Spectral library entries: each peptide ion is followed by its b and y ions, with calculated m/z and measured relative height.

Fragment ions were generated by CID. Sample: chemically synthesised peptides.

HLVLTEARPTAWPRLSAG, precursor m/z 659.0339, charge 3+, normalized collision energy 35
234.108,"1" [y3]
251.150,"9" [b2]
252.150,"1" [y5²⁺]
347.193,"1" [y4]
347.200,"1" [b6²⁺]
350.219,"3" [b3]
393.716,"1" [y7²⁺]
429.235,"1" [y8²⁺]
460.769,"3" [b8²⁺]
463.303,"2" [b4]
479.759,"1" [y9²⁺]
503.294,"1" [y5]
509.296,"1" [b9²⁺]
528.285,"2" [y10²⁺]
559.819,"1" [b10²⁺]
564.350,"1" [b5]
595.338,"1" [b11²⁺]
600.346,"2" [y6]
606.336,"1" [y11²⁺]
641.854,"16" [y12²⁺]
688.378,"1" [b12²⁺]
693.393,"3" [b6]
706.376,"3" [y13²⁺]
756.900,"11" [y14²⁺]
764.430,"1" [b7]
786.426,"1" [y7]
813.442,"30" [y15²⁺]
857.463,"2" [y8]
862.976,"100" [y16²⁺]
919.518,"25" [y17²⁺]
920.531,"8" [b8]
950.531,"1" [b17²⁺]
958.510,"1" [y9]
1017.584,"1" [b9]
1055.563,"2" [y10]
1189.669,"1" [b11]
1625.876,"1" [y15]

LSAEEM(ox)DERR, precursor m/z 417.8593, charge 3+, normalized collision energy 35
166.114,"2" [y2²⁺]
175.119,"2" [y1]
201.123,"14" [b2]
230.635,"16" [y3²⁺]
272.160,"1" [b3]
288.148,"1" [y4²⁺]
331.220,"2" [y2]
361.666,"3" [y5²⁺]
401.203,"2" [b4]
426.187,"6" [y6²⁺]
460.263,"1" [y3]
490.709,"16" [y7²⁺]
526.227,"100" [y8²⁺]
530.246,"1" [b5]
569.743,"89" [y9²⁺]
575.290,"16" [y4]
677.281,"1" [b6]
722.325,"1" [y5]
792.308,"3" [b7]
921.351,"1" [b8]

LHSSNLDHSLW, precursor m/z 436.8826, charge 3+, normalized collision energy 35
205.097,"15" [y1]
213.111,"1" [b4²⁺]
251.150,"1" [b2]
270.132,"1" [b5²⁺]
271.640,"1" [y4²⁺]
318.181,"4" [y2]
326.674,"2" [b6²⁺]
329.153,"1" [y5²⁺]
338.182,"1" [b3]
384.188,"1" [b7²⁺]
385.695,"1" [y6²⁺]
405.213,"1" [y3]
425.214,"4" [b4]
452.717,"1" [b8²⁺]
486.233,"1" [y8²⁺]
496.233,"3" [b9²⁺]
539.257,"11" [b5]
542.272,"1" [y4]
552.775,"100" [b10²⁺]
598.278,"1" [y10²⁺]
652.341,"1" [b6]
657.299,"4" [y5]
767.368,"1" [b7]
770.383,"1" [y6]
991.459,"1" [b9]

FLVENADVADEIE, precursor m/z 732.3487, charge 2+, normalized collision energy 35
261.145,"15" [y2]
261.160,"15" [b2]
360.228,"8" [b3]
390.187,"5" [y3]
489.271,"7" [b4]
505.214,"25" [y4]
576.251,"69" [y5]
603.314,"11" [b5]
674.351,"26" [b6]
675.320,"22" [y6]
789.378,"18" [b7]
790.346,"29" [y7]
861.384,"7" [y8]
888.446,"89" [b8]
959.483,"40" [b9]
975.427,"9" [y9]
1074.510,"14" [b10]
1104.469,"15" [y10]
1203.538,"100" [y11]
1203.553,"100" [b11]
1316.622,"29" [y12]
1316.637,"29" [b12]

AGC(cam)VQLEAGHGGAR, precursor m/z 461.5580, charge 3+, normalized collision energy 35
129.066,"1" [b2]
152.092,"1" [y3²⁺]
175.119,"1" [y1]
246.156,"1" [y2]
249.133,"2" [y5²⁺]
277.643,"2" [y6²⁺]
289.096,"20" [b3]
303.178,"1" [y3]
313.162,"11" [y7²⁺]
360.199,"7" [y4]
377.683,"11" [y8²⁺]
388.165,"7" [b4]
434.225,"29" [y9²⁺]
497.258,"1" [y5]
498.254,"55" [y10²⁺]
512.237,"1" [b10²⁺]
516.224,"3" [b5]
540.748,"1" [b11²⁺]
547.789,"100" [y11²⁺]
554.279,"2" [y6]
569.259,"1" [b12²⁺]
604.777,"1" [b13²⁺]
625.316,"2" [y7]
627.804,"44" [y12²⁺]
629.308,"4" [b6]
656.315,"18" [y13²⁺]
754.359,"2" [y8]
758.350,"2" [b7]
829.387,"1" [b8]
867.443,"1" [y9]
886.409,"1" [b9]
995.502,"1" [y10]
1080.489,"1" [b11]
1094.570,"1" [y11]
1137.511,"1" [b12]

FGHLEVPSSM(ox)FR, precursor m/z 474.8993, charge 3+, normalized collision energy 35
175.119,"1" [y1]
205.097,"1" [b2]
228.124,"1" [b4²⁺]
235.115,"1" [y3²⁺]
278.631,"2" [y4²⁺]
292.645,"1" [b5²⁺]
322.147,"3" [y5²⁺]
322.187,"3" [y2]
342.156,"22" [b3]
342.179,"22" [b6²⁺]
370.673,"100" [y6²⁺]
390.706,"20" [b7²⁺]
420.208,"6" [y7²⁺]
434.222,"8" [b8²⁺]
455.240,"2" [b4]
469.223,"71" [y3]
484.729,"1" [y8²⁺]
541.271,"1" [y9²⁺]
551.255,"3" [b10²⁺]
556.255,"7" [y4]
584.283,"11" [b5]
638.311,"1" [y11²⁺]
643.287,"10" [y5]
683.351,"62" [b6]
740.340,"11" [y6]
780.404,"1" [b7]
839.408,"1" [y7]
867.436,"1" [b8]
954.468,"1" [b9]
1101.503,"1" [b10]

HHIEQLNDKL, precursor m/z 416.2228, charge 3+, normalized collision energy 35
130.602,"1" [y2²⁺]
132.102,"7" [y1]
138.066,"1" [b2²⁺]
245.137,"10" [y4²⁺]
259.130,"36" [b4²⁺]
260.197,"6" [y2]
275.125,"16" [b2]
301.679,"12" [y5²⁺]
323.159,"100" [b5²⁺]
365.708,"39" [y6²⁺]
375.224,"10" [y3]
379.701,"41" [b6²⁺]
388.209,"12" [b3]
430.230,"1" [y7²⁺]
436.722,"8" [b7²⁺]
486.772,"7" [y8²⁺]
489.267,"72" [y4]
494.236,"9" [b8²⁺]
517.252,"29" [b4]
555.301,"1" [y9²⁺]
558.283,"16" [b9²⁺]
602.351,"43" [y5]
645.310,"37" [b5]
730.409,"12" [y6]
758.394,"5" [b6]
859.452,"1" [y7]
872.437,"1" [b7]
972.536,"1" [y8]
987.464,"2" [b8]

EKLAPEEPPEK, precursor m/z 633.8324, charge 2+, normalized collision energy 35
258.145,"8" [b2]
270.163,"1" [b5²⁺]
276.155,"1" [y2]
371.229,"13" [b3]
373.208,"1" [y3]
413.203,"3" [y7²⁺]
442.266,"23" [b4]
448.722,"1" [y8²⁺]
470.261,"28" [y4]
505.264,"1" [y9²⁺]
539.319,"1" [b5]
560.780,"1" [b10²⁺]
569.311,"7" [y10²⁺]
599.304,"5" [y5]
668.361,"3" [b6]
728.346,"1" [y6]
797.404,"12" [b7]
825.399,"100" [y7]
894.457,"1" [b8]
896.436,"35" [y8]
991.509,"1" [b9]
1009.520,"29" [y9]
1120.552,"2" [b10]
1137.615,"1" [y10]

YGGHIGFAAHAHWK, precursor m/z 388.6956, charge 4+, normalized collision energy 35
147.113,"29" [y1]
157.422,"1" [y3³⁺]
167.100,"1" [y2²⁺]
181.101,"1" [y4³⁺]
221.092,"6" [b2]
235.629,"2" [y3²⁺]
250.466,"2" [y6³⁺]
264.632,"3" [b5²⁺]
274.145,"3" [y7³⁺]
278.114,"2" [b3]
293.143,"3" [b6²⁺]
323.168,"4" [y8³⁺]
333.192,"11" [y2]
339.677,"9" [y5²⁺]
342.175,"2" [y9³⁺]
366.677,"5" [b7²⁺]
375.196,"12" [y6²⁺]
379.870,"30" [y10³⁺]
402.195,"6" [b8²⁺]
407.197,"5" [b12³⁺]
410.714,"14" [y7²⁺]
415.172,"31" [b4]
437.714,"2" [b9²⁺]
469.223,"6" [b13³⁺]
470.251,"12" [y3]
484.248,"21" [y8²⁺]
506.243,"7" [b10²⁺]
512.759,"100" [y9²⁺]
541.288,"19" [y4]
569.301,"49" [y10²⁺]
585.278,"1" [b6]
610.291,"13" [b12²⁺]
666.341,"1" [y12²⁺]
678.347,"4" [y5]
703.331,"1" [b13²⁺]
732.346,"1" [b7]
749.384,"1" [y6]
803.383,"2" [b8]
820.421,"1" [y7]
874.421,"2" [b9]
967.490,"1" [y8]
1011.480,"1" [b10]
1024.511,"1" [y9]
1082.517,"1" [b11]

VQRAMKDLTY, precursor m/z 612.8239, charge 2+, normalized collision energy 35
182.081,"12" [y1]
228.134,"2" [b2]
283.129,"13" [y2]
320.171,"1" [y5²⁺]
384.235,"9" [b3]
396.213,"2" [y3]
415.221,"8" [b7²⁺]
421.210,"1" [y7²⁺]
455.272,"6" [b4]
471.763,"27" [b8²⁺]
499.260,"8" [y8²⁺]
511.240,"1" [y4]
522.287,"100" [b9²⁺]
563.290,"4" [y9²⁺]
586.313,"33" [b5]
639.335,"5" [y5]
714.408,"19" [b6]
770.375,"2" [y6]
829.435,"17" [b7]
841.412,"3" [y7]
942.519,"23" [b8]
997.514,"3" [y8]
1043.567,"53" [b9]
1125.572,"1" [y9]

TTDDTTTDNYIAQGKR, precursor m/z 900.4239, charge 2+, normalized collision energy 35
303.214,"1" [y2]
318.130,"2" [b3]
360.235,"20" [y3]
433.157,"8" [b4]
475.264,"2" [y8²⁺]
488.294,"27" [y4]
534.204,"6" [b5]
559.331,"60" [y5]
583.302,"4" [y10²⁺]
633.826,"8" [y11²⁺]
635.252,"6" [b6]
672.415,"35" [y6]
684.349,"60" [y12²⁺]
736.300,"13" [b7]
741.863,"57" [y13²⁺]
799.376,"53" [y14²⁺]
813.368,"2" [b15²⁺]
835.478,"30" [y7]
849.900,"17" [y15²⁺]
851.326,"34" [b8]
949.521,"100" [y8]
965.369,"3" [b9]
1064.548,"41" [y9]
1128.433,"13" [b10]
1165.596,"56" [y10]
1241.517,"9" [b11]
1266.644,"42" [y11]
1312.554,"4" [b12]
1367.691,"12" [y12]
1440.613,"3" [b13]
1482.718,"3" [y13]
1497.634,"1" [b14]
1597.745,"5" [y14]
1625.729,"6" [b15]

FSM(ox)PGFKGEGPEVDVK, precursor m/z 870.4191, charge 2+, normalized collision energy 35
246.181,"11" [y2]
361.208,"16" [y3]
382.143,"9" [b3]
434.705,"1" [b8²⁺]
460.277,"20" [y4]
465.232,"1" [y9²⁺]
479.196,"1" [b4]
529.280,"2" [y10²⁺]
536.217,"6" [b5]
576.263,"1" [b11²⁺]
589.319,"1" [y5]
631.325,"13" [y12²⁺]
640.784,"4" [b12²⁺]
679.851,"60" [y13²⁺]
683.286,"19" [b6]
686.372,"11" [y6]
690.319,"9" [b13²⁺]
743.393,"50" [y7]
747.832,"27" [b14²⁺]
753.369,"44" [y14²⁺]
797.366,"25" [b15²⁺]
811.381,"12" [b7]
872.436,"1" [y8]
929.457,"89" [y9]
997.445,"34" [b9]
1054.466,"6" [b10]
1057.552,"36" [y10]
1151.519,"2" [b11]
1204.621,"12" [y11]
1261.642,"6" [y12]
1280.562,"20" [b12]
1358.695,"88" [y13]
1379.630,"16" [b13]
1494.657,"100" [b14]
1505.730,"1" [y14]
1593.725,"17" [b15]

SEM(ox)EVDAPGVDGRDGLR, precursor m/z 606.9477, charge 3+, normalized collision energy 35
175.119,"1" [y1]
217.082,"6" [b2]
337.191,"7" [y6²⁺]
345.224,"9" [y3]
364.117,"6" [b3]
394.704,"4" [y7²⁺]
444.238,"1" [y8²⁺]
460.251,"1" [y4]
472.749,"3" [y9²⁺]
493.160,"14" [b4]
521.275,"41" [y10²⁺]
556.794,"80" [y11²⁺]
592.228,"20" [b5]
614.307,"61" [y12²⁺]
616.353,"1" [y5]
663.842,"35" [y13²⁺]
673.374,"3" [y6]
680.296,"1" [b13²⁺]
707.255,"7" [b6]
728.363,"75" [y14²⁺]
737.809,"1" [b14²⁺]
766.320,"1" [b15²⁺]
778.292,"5" [b7]
788.401,"1" [y7]
801.881,"100" [y15²⁺]
866.402,"1" [y16²⁺]
875.345,"1" [b8]
887.469,"1" [y8]
932.367,"1" [b9]
944.491,"1" [y9]
1031.435,"1" [b10]
1041.544,"1" [y10]
1112.581,"1" [y11]
1146.462,"1" [b11]